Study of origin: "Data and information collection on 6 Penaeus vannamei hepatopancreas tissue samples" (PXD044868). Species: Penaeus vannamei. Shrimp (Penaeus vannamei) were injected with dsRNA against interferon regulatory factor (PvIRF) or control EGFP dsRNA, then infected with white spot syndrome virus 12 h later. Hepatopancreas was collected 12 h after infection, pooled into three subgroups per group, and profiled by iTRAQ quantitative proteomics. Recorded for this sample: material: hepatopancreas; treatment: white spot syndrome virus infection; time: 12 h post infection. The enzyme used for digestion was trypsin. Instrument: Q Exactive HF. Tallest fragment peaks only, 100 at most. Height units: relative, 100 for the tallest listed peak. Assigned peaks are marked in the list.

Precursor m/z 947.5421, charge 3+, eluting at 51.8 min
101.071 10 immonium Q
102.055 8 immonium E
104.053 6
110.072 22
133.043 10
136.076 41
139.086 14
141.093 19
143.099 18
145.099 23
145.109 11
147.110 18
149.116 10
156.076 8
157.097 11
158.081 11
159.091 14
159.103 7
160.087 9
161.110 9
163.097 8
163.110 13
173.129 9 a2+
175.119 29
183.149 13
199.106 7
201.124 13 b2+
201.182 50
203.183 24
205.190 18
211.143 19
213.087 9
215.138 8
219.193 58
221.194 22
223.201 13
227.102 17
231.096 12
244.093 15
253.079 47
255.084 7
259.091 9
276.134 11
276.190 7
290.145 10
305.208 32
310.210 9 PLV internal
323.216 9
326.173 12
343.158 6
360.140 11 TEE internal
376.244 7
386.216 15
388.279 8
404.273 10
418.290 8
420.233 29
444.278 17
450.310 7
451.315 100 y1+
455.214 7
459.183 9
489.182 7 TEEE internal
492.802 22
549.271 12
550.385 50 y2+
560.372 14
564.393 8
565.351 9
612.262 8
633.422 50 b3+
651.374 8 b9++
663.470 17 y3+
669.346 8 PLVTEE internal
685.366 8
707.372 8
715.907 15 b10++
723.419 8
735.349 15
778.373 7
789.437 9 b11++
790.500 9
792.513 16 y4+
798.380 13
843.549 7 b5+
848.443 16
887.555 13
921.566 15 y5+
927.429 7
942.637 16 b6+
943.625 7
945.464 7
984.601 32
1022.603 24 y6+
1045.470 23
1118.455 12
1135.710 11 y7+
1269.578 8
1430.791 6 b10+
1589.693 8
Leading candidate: TVK[+304.2054]PLVTEEEFQLTEEIVK[+304.2054]
Confidence in the match: 99%
Other candidates: none in contention
Calculated monoisotopic mass: 2839.6044 Da | Intensity explained: 27% | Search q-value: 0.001 | Neutral mass: 2839.604 Da | Order not shown by the fragments: T1-V2, P4-L5, T7-E9